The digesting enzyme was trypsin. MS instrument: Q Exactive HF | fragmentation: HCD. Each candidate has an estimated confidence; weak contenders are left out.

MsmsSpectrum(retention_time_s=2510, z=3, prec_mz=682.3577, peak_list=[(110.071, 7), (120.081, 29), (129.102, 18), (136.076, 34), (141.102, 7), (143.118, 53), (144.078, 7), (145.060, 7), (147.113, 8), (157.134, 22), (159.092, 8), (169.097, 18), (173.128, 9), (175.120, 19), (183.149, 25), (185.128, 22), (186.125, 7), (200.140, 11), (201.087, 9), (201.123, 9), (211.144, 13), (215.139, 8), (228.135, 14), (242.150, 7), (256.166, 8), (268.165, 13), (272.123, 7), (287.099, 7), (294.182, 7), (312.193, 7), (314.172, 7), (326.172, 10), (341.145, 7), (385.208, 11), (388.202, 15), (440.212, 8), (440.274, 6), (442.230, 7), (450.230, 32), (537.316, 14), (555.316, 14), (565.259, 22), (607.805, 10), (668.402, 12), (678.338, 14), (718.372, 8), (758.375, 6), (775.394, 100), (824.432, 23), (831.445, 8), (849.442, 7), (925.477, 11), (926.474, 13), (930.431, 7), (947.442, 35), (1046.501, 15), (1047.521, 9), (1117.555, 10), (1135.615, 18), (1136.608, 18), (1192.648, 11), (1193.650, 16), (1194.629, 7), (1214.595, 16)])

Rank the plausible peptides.
AIAELGIYPAVD(cam)PLDSTSR, good

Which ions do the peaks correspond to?
y1 175.120
y4 450.230
y5 565.259
y6 678.338
y7 775.394
y7++ 388.202
y8 947.442
y9 1046.501
y10 1117.555
y11 1214.595
y11++ 607.805
b2 185.128
b3 256.166
b4 385.208
b6 555.316
b7 668.402
y7-NH3 758.375
y8-NH3 930.431
a2 157.134
internal PA-CO 141.102
internal PA 169.097
internal PL-CO 183.149
internal AE 201.087
internal PL 211.144
internal PAV 268.165
internal VD(cam) 272.123
internal IAE 314.172
internal PLD 326.172
internal PAVD(cam) 440.212
Y immonium 136.076

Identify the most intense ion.
It is y7 at m/z 775.394: the last 7 residues (PLDSTSR), charge 1+.

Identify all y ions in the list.
y1, y4, y5, y6, y7, y8, y9, y10 and y11.